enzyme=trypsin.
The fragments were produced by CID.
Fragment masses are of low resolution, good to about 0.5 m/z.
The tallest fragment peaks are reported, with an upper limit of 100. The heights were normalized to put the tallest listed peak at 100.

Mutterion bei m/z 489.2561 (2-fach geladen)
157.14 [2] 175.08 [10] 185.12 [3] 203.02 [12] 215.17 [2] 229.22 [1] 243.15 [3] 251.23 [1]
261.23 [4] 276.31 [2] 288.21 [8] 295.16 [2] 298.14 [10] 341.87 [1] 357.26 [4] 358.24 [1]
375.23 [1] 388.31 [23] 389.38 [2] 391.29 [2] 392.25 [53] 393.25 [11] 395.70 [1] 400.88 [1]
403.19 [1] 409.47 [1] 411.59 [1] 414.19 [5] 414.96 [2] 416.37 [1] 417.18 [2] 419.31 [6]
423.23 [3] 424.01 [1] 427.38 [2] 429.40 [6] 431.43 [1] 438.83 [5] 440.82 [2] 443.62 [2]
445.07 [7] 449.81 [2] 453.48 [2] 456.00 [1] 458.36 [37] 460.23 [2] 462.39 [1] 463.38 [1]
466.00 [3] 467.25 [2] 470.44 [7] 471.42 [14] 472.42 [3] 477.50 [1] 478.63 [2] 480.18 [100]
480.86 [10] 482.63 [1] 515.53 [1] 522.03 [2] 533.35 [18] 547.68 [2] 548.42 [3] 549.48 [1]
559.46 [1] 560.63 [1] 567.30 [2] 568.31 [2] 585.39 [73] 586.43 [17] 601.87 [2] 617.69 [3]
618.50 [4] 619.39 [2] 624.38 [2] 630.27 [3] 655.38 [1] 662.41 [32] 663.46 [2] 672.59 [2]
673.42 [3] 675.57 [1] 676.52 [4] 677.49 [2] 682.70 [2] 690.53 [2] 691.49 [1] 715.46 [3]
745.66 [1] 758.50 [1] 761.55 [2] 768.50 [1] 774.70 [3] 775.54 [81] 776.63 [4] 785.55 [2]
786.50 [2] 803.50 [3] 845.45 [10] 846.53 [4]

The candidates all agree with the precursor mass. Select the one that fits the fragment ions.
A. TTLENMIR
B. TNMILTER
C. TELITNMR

Selected: A, TTLENMIR.

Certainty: high, 99%
Matched peaks:
157.14  y1-H2O
175.08  y1 or a2
185.12  b2-H2O
203.02  b2
298.14  b3-H2O
388.31  y6++
419.31  y3
480.18  precursor-H2O++
533.35  y4
662.41  y5
663.46  y5 M+1
673.42  b6-NH3
690.53  b6
691.49  b6 M+1
775.54  y6
776.63  y6 M+1
786.50  b7-NH3
803.50  b7